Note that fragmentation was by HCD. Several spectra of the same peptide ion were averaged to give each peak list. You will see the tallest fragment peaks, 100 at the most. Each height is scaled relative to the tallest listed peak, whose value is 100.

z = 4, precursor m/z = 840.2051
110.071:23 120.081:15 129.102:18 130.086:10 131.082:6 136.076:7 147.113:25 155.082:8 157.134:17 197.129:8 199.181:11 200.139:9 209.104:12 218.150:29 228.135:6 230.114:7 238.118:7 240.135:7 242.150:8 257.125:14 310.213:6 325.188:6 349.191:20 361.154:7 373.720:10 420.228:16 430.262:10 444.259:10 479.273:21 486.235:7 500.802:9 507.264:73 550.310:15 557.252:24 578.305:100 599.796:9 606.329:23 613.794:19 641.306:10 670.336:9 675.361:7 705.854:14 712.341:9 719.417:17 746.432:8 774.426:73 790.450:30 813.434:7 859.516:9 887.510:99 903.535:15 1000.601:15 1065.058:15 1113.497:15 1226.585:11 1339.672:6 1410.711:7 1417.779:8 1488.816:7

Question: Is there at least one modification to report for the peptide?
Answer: No modifications to list.

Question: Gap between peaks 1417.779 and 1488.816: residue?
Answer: The match is alanine (A): gap 71.037, residue mass 71.037.

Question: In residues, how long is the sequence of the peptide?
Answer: Number of residues: 34.

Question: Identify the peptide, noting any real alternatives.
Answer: AANLHAPVIIAGTPGTFTHAGTENLLALVSAMAK
Reliability: 0.99

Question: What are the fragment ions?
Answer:
110.071  Imm-H
120.081  Imm-F
129.102  y1-H2O
130.086  y1-NH3
147.113  y1
155.082  internal PG
197.129  internal PV
200.139  y2-H2O
209.104  internal HA
218.150  y2
228.135  internal NL
230.114  internal AGT
242.150  internal IAG
257.125  b3
310.213  internal PVI
349.191  y3
361.154  internal SAMA
420.228  y4
444.259  b9 2+
479.273  a5
500.802  b10 2+
507.264  b5
550.310  a6
578.305  b6
606.329  y6
641.306  internal PGTFTH
675.361  b7
719.417  y7
746.432  a8
774.426  b8
790.450  y8
813.434  y16 2+
859.516  a9
887.510  b9
903.535  y9
1000.601  b10
1065.058  y21 2+
1417.779  y14
1488.816  y15

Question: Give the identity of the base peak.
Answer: The ion observed at m/z 578.305 is b6. It represents the first 6 residues (AANLHA), charge 1+.

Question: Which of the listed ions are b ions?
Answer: b3, b5, b6, b7, b8, b9 and b10.